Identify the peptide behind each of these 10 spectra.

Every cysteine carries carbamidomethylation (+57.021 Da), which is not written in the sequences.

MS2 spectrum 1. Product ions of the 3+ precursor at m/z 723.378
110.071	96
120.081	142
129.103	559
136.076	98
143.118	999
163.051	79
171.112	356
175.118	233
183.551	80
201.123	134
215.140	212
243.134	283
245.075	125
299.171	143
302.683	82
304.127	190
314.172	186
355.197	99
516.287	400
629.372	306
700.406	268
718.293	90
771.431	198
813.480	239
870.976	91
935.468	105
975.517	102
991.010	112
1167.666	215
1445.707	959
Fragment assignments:
mz,ion
175.118,y1
516.287,y5
629.372,y6
700.406,y7
813.480,y8
1167.666,y11
935.468,y17++
171.112,b2
299.171,b3
991.010,y18-NH3++
143.118,a2
201.123,LS internal
215.140,EL-CO internal
243.134,EL internal
245.075,ED internal
355.197,PEK internal
Putative peptide: AVQEEDELSPEKLAIANVGR, fairly confident, 90%
Modifications: none | Explained intensity: 59% | Bond coverage: 8 of 19 | Species: Brachypodium distachyon | Observed mass: 2167.112 Da

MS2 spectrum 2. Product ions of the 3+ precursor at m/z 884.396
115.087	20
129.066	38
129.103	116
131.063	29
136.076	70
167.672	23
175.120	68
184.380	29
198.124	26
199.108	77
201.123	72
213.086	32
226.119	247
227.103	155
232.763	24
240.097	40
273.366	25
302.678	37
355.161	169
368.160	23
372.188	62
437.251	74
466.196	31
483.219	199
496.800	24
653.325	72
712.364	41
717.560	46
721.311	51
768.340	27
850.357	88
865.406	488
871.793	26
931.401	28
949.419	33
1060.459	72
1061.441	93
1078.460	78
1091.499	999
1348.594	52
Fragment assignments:
mz,ion
175.120,y1
437.251,y3
653.325,y5
768.340,y6
865.406,y7
1091.499,y9
1348.594,y11
949.419,b8
1078.460,b9
931.401,b8-H2O
1060.459,b9-H2O
1061.441,b9-NH3
201.123,a2
198.124,PQ-CO internal
199.108,EP-CO internal
213.086,PD internal
226.119,PQ internal
227.103,EP internal
355.161,EPQ internal
372.188,KQD internal
483.219,PQEQ internal
136.076,Imm-Y
Putative peptide: EVKQDGEYEPQEQPEPDTDYVR, fairly confident, 90%
Modifications: none | Explained intensity: 82% | Bond coverage: 9 of 21 | Species: Brachypodium distachyon | Observed mass: 2650.166 Da

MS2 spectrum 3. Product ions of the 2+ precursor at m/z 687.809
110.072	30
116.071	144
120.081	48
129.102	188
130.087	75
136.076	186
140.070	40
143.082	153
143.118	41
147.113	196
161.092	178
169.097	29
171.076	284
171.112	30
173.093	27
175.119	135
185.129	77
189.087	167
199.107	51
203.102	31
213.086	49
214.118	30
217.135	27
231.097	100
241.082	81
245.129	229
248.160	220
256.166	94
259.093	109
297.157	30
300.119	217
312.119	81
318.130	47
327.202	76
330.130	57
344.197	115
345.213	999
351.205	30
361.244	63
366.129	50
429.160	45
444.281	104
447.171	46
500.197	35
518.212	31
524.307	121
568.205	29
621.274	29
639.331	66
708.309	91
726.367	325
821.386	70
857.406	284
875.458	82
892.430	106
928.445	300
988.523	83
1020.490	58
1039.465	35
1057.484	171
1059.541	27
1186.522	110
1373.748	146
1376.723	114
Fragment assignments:
mz,ion
147.113,y1
248.160,y2
361.244,y3
524.307,y4
639.331,y5
726.367,y6
857.406,y7
928.445,y8
1057.484,y9
1186.522,y10
189.087,b2
318.130,b3
447.171,b4
518.212,b5
129.102,y1-H2O
130.087,y1-NH3
171.076,b2-H2O
300.119,b3-H2O
429.160,b4-H2O
500.197,b5-H2O
161.092,a2
203.102,TE-CO internal
213.086,TE-H2O internal
231.097,TE internal
241.082,EE-H2O internal
259.093,EE internal
312.119,EEA-H2O internal
330.130,EEA internal
366.129,SDY internal
136.076,Imm-Y
Putative peptide: STEEAMSDYITK, confident, 99%
Modifications: none | Explained intensity: 53% | Bond coverage: 10 of 11 | Species: Brachypodium distachyon | Observed mass: 1373.603 Da

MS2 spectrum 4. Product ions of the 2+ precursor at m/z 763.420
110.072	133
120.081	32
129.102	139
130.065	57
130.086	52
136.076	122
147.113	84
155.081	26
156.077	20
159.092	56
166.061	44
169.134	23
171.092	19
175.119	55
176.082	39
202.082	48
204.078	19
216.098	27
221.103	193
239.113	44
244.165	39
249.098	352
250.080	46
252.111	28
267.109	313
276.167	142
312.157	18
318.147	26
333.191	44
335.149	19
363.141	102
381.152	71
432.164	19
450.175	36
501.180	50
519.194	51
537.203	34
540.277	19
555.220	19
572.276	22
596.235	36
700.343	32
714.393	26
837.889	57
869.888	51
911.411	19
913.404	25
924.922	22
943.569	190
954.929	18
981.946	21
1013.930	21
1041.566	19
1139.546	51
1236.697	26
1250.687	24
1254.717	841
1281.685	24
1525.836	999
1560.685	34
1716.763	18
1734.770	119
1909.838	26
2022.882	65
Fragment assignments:
mz,ion
175.119,y1
276.167,y2
943.569,y8
1254.717,y11
714.393,y6-NH3
1041.566,y9-NH3
1236.697,y11-H2O
129.102,a2
1525.836,prec
312.157,DPV internal
Putative peptide: VGDPVDLVGIRETR, fairly confident, 90%
Modifications: none | Explained intensity: 45% | Bond coverage: 4 of 13 | Species: Brachypodium distachyon | Observed mass: 1524.825 Da

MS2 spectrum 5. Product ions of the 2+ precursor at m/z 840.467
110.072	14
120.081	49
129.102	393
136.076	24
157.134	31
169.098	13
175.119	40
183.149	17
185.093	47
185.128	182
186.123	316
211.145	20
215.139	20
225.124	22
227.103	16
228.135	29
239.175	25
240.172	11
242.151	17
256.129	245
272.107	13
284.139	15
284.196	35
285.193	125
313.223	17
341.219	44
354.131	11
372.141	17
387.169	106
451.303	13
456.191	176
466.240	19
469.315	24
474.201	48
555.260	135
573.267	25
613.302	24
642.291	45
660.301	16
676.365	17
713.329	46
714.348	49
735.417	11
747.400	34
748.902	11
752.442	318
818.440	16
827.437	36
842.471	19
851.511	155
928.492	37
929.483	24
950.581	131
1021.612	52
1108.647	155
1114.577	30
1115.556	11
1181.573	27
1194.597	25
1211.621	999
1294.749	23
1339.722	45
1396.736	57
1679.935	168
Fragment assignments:
mz,ion
175.119,y1
466.240,y4
613.302,y5
714.348,y6
827.437,y7
928.492,y8
1114.577,y9
1211.621,y10
1339.722,y11
1396.736,y12
185.128,b2
284.196,b3
341.219,b4
469.315,b5
752.442,b7
1194.597,y10-NH3
451.303,b5-H2O
735.417,b7-NH3
157.134,a2
313.223,a4
1679.935,prec
186.123,GK internal
215.139,TL internal
228.135,AVG internal
284.139,PW internal
285.193,VGK internal
120.081,Imm-F
Putative peptide: LAVGKPWTLTFSFGR, confident, 99%
Modifications: none | Explained intensity: 56% | Bond coverage: 11 of 14 | Species: Brachypodium distachyon | Observed mass: 1678.919 Da

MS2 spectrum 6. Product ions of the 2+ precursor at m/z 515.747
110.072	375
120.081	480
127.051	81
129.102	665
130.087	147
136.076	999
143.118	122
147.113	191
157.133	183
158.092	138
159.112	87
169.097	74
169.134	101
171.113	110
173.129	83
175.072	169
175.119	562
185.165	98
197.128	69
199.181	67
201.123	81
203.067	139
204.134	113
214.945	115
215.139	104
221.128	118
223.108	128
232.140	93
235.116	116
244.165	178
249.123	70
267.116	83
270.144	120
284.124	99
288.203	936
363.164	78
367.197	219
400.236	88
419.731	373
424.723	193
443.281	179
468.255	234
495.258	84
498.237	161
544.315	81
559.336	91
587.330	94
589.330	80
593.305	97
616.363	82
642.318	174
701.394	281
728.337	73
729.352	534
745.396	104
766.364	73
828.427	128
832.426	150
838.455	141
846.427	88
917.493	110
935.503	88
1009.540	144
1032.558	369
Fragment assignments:
mz,ion
147.113,y1
204.134,y2
367.197,y3
495.258,y4
642.318,y5
729.352,y6
828.427,y7
203.067,b2
129.102,y1-H2O
130.087,y1-NH3
284.124,b3-H2O
175.072,a2
363.164,SFQ internal
120.081,Imm-F
136.076,Imm-Y
Putative peptide: DSVSFQYGK, confident, 99%
Modifications: none | Explained intensity: 36% | Bond coverage: 7 of 8 | Species: Brachypodium distachyon | Observed mass: 1029.479 Da

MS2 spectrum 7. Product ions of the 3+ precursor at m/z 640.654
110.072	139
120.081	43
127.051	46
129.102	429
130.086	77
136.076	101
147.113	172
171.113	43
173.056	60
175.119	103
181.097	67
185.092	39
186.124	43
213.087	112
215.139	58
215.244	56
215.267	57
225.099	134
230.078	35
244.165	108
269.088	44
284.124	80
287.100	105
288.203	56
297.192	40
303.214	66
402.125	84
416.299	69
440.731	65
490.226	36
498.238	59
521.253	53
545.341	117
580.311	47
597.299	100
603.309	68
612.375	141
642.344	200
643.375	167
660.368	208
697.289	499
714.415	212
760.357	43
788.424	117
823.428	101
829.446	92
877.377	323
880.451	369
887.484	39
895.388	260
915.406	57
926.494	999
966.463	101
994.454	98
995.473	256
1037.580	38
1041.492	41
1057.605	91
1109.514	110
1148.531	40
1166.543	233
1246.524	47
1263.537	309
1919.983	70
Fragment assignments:
mz,ion
147.113,y1
643.375,y6
714.415,y7
829.446,y8
926.494,y9
697.289,b6
895.388,b8
994.454,b9
129.102,y1-H2O
130.086,y1-NH3
877.377,b8-H2O
966.463,a9
284.124,PDA internal
297.192,PAK internal
580.311,PDAPAK internal
Putative peptide: (-17.03)-QRAENDPTVPDAPAKAEK, fairly confident, 90%
Modifications: cyclisation to pyroglutamate on the N-terminus | Explained intensity: 43% | Bond coverage: 7 of 17 | Species: Brachypodium distachyon | Observed mass: 1918.940 Da

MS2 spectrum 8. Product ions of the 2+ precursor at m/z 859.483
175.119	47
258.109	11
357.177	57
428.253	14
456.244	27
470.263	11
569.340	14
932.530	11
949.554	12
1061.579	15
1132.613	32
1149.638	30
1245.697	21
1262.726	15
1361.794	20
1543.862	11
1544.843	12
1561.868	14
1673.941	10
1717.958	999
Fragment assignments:
mz,ion
175.119,y1
949.554,y8
1149.638,y10
1262.726,y11
1361.794,y12
1561.868,y14
357.177,b4
456.244,b5
569.340,b6
1543.862,b15
932.530,y8-NH3
1061.579,y9-NH3
1132.613,y10-NH3
1245.697,y11-NH3
1544.843,y14-NH3
428.253,a5
1717.958,prec
258.109,GAE internal
Putative peptide: VGAEVIAEYTVAALRR, fairly confident, 90%
Modifications: none | Explained intensity: 98% | Bond coverage: 6 of 15 | Species: Brachypodium distachyon | Observed mass: 1716.951 Da

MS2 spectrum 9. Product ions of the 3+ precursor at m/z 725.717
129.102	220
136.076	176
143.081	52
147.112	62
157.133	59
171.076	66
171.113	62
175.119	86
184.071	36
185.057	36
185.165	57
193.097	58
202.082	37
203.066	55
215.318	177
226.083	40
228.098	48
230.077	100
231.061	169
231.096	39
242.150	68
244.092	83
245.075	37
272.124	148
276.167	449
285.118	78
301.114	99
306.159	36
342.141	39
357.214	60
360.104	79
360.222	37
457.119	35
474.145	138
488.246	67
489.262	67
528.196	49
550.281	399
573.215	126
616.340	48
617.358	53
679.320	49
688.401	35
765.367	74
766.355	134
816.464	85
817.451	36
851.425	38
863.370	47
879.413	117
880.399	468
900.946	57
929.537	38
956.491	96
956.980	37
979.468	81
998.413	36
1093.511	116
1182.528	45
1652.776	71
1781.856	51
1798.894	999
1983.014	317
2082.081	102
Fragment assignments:
mz,ion
175.119,y1
276.167,y2
488.246,y4
616.340,y5
816.464,y7
929.537,y8
272.124,b3
1983.014,b18-H2O
129.102,a2
Putative peptide: VGDIM(+15.99)TEENKLITVKPDTR, fairly confident, 90%
Modifications: oxidation on M5 | Explained intensity: 21% | Bond coverage: 7 of 18 | Species: Brachypodium distachyon | Observed mass: 2174.129 Da

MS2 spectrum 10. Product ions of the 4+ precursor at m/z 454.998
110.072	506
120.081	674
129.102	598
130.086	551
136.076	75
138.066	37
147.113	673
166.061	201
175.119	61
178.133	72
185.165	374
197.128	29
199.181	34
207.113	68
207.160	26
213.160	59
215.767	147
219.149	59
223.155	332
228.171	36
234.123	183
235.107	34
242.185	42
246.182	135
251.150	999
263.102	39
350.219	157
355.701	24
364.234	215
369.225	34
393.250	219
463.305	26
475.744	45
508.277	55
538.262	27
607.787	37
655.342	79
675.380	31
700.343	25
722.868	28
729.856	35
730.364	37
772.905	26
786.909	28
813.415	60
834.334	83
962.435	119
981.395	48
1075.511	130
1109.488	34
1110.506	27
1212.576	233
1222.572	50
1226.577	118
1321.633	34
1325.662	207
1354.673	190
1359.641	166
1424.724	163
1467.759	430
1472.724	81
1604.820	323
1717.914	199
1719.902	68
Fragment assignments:
mz,ion
147.113,y1
246.182,y2
393.250,y3
197.128,y3++
508.277,y4
655.342,y5
1226.577,y10
1354.673,y11
1467.759,y12
1604.820,y13
1717.914,y14
213.160,b2
350.219,b3
463.305,b4
1424.724,b12
129.102,y1-H2O
130.086,y1-NH3
228.171,y2-H2O
185.165,a2
223.155,LH-CO internal
235.107,DF-CO internal
242.185,LK internal
251.150,LH internal
263.102,DF internal
364.234,LHL internal
110.072,Imm-H
120.081,Imm-F
Putative peptide: VLHLKGDRQDFDFVK, confident, 99%
Modifications: none | Explained intensity: 73% | Bond coverage: 10 of 14 | Species: Brachypodium distachyon | Observed mass: 1815.963 Da

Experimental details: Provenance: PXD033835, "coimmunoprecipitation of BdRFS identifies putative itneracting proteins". Organism(s): Brachypodium distachyon. Co-IP eluates run briefly on 12.5% SDS-PAGE, excised as single band, reduced, alkylated, in-gel trypsin digested; nanoLC on C18 PepMap 25 cm, 30 min gradient; Q Exactive HF-X top-15 DDA with HCD. The proteins were cleaved with trypsin. The software merged each recognised isotope cluster into one peak at charge 1.